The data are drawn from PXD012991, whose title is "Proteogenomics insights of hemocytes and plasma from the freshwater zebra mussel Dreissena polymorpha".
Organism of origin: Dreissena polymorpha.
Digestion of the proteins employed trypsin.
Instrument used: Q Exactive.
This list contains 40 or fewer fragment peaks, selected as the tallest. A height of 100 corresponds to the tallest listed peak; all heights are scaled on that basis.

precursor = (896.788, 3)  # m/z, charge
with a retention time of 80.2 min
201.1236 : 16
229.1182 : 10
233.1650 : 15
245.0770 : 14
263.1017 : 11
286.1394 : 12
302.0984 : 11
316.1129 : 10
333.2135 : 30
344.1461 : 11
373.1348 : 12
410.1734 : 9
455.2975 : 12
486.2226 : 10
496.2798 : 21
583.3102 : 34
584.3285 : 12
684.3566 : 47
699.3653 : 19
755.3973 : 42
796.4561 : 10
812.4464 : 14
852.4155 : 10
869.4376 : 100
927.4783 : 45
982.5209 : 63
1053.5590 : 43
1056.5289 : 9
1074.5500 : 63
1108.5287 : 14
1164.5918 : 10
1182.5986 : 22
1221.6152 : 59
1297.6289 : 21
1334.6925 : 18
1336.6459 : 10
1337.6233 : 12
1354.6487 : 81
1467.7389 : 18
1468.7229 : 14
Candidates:
* LGKGVEDLDFFIGDEALNATSYSVK, almost certain
Modifications: none
Formula: C121H186N28O41
Theoretical neutral mass: 2687.3330 Da
Explained intensity: 94%
Bond coverage: 17 of 24
Observed mass: 2687.342 Da
Order not shown by the fragments: L1-V5, E6-D7, S23-K25
Ion assignments:
201.1236 : 16 (VE-CO internal)
229.1182 : 10 (VE internal)
233.1650 : 15 (unknown)
245.0770 : 14 (ED internal)
263.1017 : 11 (DF internal)
286.1394 : 12 (GVE internal)
302.0984 : 11 (GDE internal)
316.1129 : 10 (DEA internal)
333.2135 : 30 (y3)
344.1461 : 11 (VED internal)
373.1348 : 12 (GDEA internal)
410.1734 : 9 (DFF internal)
455.2975 : 12 (b5)
486.2226 : 10 (unknown)
496.2798 : 21 (y4)
583.3102 : 34 (y5)
584.3285 : 12 (unknown)
684.3566 : 47 (y6)
699.3653 : 19 (b7)
755.3973 : 42 (y7)
796.4561 : 10 (unknown)
812.4464 : 14 (b8)
852.4155 : 10 (y8-NH3)
869.4376 : 100 (y8)
927.4783 : 45 (b9)
982.5209 : 63 (y9)
1053.5590 : 43 (y10)
1056.5289 : 9 (b10-H2O)
1074.5500 : 63 (b10)
1108.5287 : 14 (y20-H2O^2)
1164.5918 : 10 (y11-H2O)
1182.5986 : 22 (y11)
1221.6152 : 59 (b11)
1297.6289 : 21 (y12)
1334.6925 : 18 (b12)
1336.6459 : 10 (y13-H2O)
1337.6233 : 12 (y13-NH3)
1354.6487 : 81 (y13)
1467.7389 : 18 (y14)
1468.7229 : 14 (unknown)